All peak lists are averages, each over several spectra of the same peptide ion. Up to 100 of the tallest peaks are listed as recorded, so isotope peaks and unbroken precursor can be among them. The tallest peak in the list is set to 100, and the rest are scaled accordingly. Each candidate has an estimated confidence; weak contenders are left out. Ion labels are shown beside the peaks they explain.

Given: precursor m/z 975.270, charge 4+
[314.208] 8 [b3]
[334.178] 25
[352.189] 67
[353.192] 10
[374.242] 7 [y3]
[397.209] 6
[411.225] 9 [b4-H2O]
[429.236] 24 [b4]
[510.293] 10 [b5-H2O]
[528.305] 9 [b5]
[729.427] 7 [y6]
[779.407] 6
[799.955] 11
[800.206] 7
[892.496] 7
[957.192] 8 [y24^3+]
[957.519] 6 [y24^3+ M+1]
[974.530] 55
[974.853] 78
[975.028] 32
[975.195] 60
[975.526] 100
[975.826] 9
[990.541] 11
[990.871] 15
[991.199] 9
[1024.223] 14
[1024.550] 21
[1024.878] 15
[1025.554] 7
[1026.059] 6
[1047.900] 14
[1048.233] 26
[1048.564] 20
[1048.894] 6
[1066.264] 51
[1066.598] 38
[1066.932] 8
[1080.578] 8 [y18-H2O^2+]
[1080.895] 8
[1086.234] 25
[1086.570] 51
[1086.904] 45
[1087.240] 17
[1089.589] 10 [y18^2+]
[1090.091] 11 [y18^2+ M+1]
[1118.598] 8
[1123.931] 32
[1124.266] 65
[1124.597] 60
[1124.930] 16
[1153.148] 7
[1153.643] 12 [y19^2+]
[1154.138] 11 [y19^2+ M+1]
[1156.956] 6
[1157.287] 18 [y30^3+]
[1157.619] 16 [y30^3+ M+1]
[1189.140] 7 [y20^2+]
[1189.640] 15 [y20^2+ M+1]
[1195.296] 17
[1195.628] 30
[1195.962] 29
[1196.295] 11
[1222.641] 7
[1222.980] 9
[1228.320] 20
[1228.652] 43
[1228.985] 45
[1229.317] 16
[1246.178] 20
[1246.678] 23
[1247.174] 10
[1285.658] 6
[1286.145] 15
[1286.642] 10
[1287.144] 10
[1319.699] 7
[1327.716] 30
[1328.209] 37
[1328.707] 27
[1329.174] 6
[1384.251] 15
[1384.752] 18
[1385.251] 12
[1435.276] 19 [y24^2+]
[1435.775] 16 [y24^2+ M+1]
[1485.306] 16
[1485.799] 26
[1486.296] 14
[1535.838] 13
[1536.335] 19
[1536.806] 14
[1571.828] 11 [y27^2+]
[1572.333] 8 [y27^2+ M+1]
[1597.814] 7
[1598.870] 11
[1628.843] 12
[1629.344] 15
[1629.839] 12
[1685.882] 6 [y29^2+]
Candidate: TIVDVLDATTTLYN[+0.9840]AKQELANARYNYLINQLNIK
Estimated probability: 80%
Close rivals: none of these 20%

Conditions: Taxon: Escherichia coli. Fragmentation | HCD.